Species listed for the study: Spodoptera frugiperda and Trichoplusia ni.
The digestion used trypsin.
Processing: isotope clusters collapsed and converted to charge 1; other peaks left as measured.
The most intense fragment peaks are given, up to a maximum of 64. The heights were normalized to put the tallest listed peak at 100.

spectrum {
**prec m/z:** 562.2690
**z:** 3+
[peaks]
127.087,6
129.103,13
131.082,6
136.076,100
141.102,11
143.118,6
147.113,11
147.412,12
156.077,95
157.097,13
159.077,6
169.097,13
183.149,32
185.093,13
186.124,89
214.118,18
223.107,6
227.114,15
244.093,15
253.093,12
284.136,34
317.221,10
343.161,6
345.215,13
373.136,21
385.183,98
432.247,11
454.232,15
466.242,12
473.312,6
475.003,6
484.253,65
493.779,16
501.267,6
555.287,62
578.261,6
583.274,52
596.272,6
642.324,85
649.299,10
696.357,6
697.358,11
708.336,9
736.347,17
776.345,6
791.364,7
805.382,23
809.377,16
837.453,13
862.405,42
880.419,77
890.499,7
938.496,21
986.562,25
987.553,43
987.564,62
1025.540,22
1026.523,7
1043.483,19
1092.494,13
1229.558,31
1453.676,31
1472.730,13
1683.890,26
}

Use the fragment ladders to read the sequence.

The precursor at m/z 562.2690 with charge 3+ has a neutral mass of 1683.785 Da.

The y ladder begins at 19.018 (water plus a proton) and is read from the C-terminus:
y1 156.077: +137.059 = H
y2 227.114: +71.037 = A
y3 284.136: +57.022 = G
y4 385.183: +101.047 = T
y5 484.253: +99.070 = V
y6 555.287: +71.034 = A
y7 642.324: +87.037 = S
y8 805.382: +163.058 = Y
y? 1092.494: +287.112 = a gap that could be T + W
y? 1229.558: +137.064 = H
Last y -> MH+ (whole peptide): 455.23 = a gap that this step does not resolve

b ions, from the N-terminus, starting at a proton (1.007):
b2 214.118: +213.111 = a gap that could be G + R, or N + V
b3 343.161: +129.043 = E
b? 708.336: +365.175 = a gap that this step does not resolve
b? 809.377: +101.041 = T
b? 880.419: +71.042 = A
b? 1043.483: +163.064 = Y

From b 343.161, y 1229.558 and the neutral mass: 113.08 = L/I
From b 708.336, y 1092.494 and the neutral mass: 115.03 = D

Partial sequence: <gap 213.111>ELHDTAYSAVTGAH. I and L are not distinguished.

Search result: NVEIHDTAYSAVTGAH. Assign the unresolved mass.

Gap 213.111 -> NV (213.111)
The whole peptide comes to 1683.785 Da, against 1683.785 measured.

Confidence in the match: 99%
Peaks accounted for: 136.076 is immonium Y | 385.183 is y4 | 156.077 is y1 | 186.124 is a2 | 642.324 is y7 | 880.419 is b8 | 484.253 is y5 | 555.287 is y6 | 862.405 is b8-18 | 284.136 is y3 | 1453.676 is y14-18 | 1229.558 is y12 | 805.382 is y8 | 1043.483 is b9 | 214.118 is b2 | 736.347 is y14^2 | 809.377 is b7 | 227.114 is y2 | 1092.494 is y11 | 466.242 is y5-18 | 253.093 is int HD | 708.336 is b6 | 791.364 is b7-18 | 159.077 is int SA | 131.082 is int SA-28 | 343.161 is b3